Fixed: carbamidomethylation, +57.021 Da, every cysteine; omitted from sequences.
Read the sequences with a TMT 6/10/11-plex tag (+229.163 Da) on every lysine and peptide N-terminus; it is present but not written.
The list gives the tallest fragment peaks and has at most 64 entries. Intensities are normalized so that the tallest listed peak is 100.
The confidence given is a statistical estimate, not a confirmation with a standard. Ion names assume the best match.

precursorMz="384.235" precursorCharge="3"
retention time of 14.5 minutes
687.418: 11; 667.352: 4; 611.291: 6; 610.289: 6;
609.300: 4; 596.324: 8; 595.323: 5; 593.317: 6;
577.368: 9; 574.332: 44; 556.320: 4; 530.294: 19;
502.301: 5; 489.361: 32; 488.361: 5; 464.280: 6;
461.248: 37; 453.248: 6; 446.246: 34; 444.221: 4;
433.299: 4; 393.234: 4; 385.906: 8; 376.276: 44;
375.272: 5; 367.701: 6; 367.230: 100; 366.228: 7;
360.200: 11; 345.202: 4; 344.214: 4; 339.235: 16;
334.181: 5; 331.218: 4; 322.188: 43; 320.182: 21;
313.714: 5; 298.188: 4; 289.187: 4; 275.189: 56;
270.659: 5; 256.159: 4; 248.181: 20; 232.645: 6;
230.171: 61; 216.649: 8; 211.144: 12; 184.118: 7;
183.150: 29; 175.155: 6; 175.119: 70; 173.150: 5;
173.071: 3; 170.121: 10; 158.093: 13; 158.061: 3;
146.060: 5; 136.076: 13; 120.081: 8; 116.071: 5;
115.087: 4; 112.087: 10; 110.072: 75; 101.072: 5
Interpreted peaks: y1 = 175.119; y3 = 360.200; y4 = 461.248; y5 = 574.332; y6 = 687.418; y6(2+) = 344.214; b1 = 367.230; b1(2+) = 184.118; b2 = 464.280; b2(2+) = 232.645; b3 = 577.368; b3(2+) = 289.187; y1-NH3 = 158.093; y4-NH3 = 444.221; y5-H2O = 556.320; a1 = 339.235; internal PL-CO = 183.150; internal PL = 211.144; imm(Q) = 101.072; imm(H) = 110.072; imm(R-NH3) = 112.087; tag ion = 230.171
Peptide call: HPLLTGQR (confidence 98%)
Calculated monoisotopic mass: 1149.6821 Da
Share of listed intensity explained: 54%
Backbone bonds with an ion: 6 of 7
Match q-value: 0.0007
From protein: V-type proton ATPase catalytic subunit A (Atp6v1a, A0A1W2Q641)
Residues: 271-278
Observed mass: 1149.683 Da
Peptide ends: one end was not made by the enzyme

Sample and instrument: Origin (species): Rattus norvegicus. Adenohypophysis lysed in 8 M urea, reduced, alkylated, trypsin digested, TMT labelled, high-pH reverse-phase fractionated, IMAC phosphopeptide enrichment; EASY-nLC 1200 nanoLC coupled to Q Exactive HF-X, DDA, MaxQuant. Sample details: material: adenohypophysis; multiplexed conditions: negative control and GnRH (gonadorelin) treated. Digestion: trypsin. For these spectra the fragmentation method was HCD.